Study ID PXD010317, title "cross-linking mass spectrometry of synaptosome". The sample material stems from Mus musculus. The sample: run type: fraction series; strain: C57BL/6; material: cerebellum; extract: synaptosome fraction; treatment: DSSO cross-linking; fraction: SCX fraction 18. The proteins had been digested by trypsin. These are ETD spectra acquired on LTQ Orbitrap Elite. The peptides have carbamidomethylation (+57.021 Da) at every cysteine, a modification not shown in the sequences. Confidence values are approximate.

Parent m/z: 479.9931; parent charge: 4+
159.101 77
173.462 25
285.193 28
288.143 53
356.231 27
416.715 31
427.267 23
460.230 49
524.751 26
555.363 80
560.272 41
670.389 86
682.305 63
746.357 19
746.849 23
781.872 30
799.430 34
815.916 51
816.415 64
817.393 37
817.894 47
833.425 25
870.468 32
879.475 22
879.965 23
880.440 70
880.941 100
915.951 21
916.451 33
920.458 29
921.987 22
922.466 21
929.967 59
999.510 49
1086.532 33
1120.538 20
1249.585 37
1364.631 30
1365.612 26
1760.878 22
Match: AVPAAKDEAESMSGLRER
Certainty: confident
PTMs: none
Formula: C78H133N25O29S
Theoretical neutral mass: 1915.9422 Da
Error: +0.6 ppm
Share of listed intensity explained: 77%
Protein match: Myosin phosphatase Rho-interacting protein (Mprip, Q5SWZ5)
Assigned peaks: c17 2+ 13C (880.941), c7 (670.389), c6 (555.363), z1 (159.101), c17 2+ (880.440), c16 2+ 13C (816.415), z12 2+ (682.305), z2 (288.143), c16 2+ (815.916), z8 2+ (460.230), c10 (999.510), z15 2+ 13C (817.894), z10 2+ (560.272), z11+H (1249.585), z15 2+ (817.393), c8 (799.430), c9 (870.468), z7 2+ (416.715), z14 2+ (781.872), z8+H (920.458), c3 (285.193), c4 (356.231), z9 2+ (524.751), z7+H (833.425), c5 (427.267), z10+H (1120.538), z13 2+ (746.357)